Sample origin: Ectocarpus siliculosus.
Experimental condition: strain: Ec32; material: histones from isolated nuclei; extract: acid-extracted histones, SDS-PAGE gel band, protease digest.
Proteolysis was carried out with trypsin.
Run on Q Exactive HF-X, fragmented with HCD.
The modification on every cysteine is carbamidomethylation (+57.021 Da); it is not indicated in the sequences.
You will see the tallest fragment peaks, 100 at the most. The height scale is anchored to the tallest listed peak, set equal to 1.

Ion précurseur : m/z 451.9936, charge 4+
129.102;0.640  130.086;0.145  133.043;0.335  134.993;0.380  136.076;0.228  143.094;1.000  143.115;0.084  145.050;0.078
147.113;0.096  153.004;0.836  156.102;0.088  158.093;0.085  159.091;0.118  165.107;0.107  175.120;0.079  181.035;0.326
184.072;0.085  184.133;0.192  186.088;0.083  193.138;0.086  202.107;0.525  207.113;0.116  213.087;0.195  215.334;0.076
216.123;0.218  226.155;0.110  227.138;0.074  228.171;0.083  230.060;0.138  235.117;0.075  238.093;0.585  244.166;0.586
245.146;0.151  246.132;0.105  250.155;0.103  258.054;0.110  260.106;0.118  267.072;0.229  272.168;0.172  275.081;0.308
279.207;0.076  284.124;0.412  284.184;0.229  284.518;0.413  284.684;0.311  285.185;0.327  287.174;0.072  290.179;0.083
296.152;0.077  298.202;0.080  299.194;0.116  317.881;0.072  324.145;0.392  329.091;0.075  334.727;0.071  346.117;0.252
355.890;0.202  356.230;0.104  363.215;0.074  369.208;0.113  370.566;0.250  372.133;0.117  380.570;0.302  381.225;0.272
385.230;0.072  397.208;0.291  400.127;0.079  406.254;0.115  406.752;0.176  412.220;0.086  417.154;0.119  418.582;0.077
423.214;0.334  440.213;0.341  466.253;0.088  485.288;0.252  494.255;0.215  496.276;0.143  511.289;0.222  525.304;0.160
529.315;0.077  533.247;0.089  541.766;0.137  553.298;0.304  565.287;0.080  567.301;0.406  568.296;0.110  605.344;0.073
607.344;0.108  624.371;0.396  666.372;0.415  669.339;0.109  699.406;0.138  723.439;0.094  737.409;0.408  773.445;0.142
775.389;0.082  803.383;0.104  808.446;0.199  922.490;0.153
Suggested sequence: VKPDALVCNAAVWHPK (99%)
Elemental formula: C82H129N23O21S | Share of listed intensity explained: 36% | Source protein: protochlorophyllide reductase (POR, D8LBZ8) | Location: 166-181 | Precursor neutral mass: 1803.945 Da
Annotation: y1 = 147.113 | y2 = 244.166 | y3 = 381.225 | y4 = 567.301 | y5 = 666.372 | y6 = 737.409 | y6^2+ = 369.208 | y7 = 808.446 | y8 = 922.490 | y9^2+ = 541.766 | y13^3+ = 494.255 | b2 = 228.171 | b5 = 511.289 | b6 = 624.371 | b7 = 723.439 | y1-18 = 129.102 | y1-17 = 130.086 | y2-18 = 226.155 | y2-17 = 227.138 | y3-18 = 363.215 | y9-17^2+ = 533.247 | b6-17 = 607.344 | int. PDA = 284.124 | int. CNA = 346.117 | int. PDAL = 397.208 | int. KPDA = 412.220 | int. CNAA = 417.154 | int. VWH = 423.214 | int. PDALV = 496.276 | imm(C(cam)) = 133.043 | imm(W) = 159.091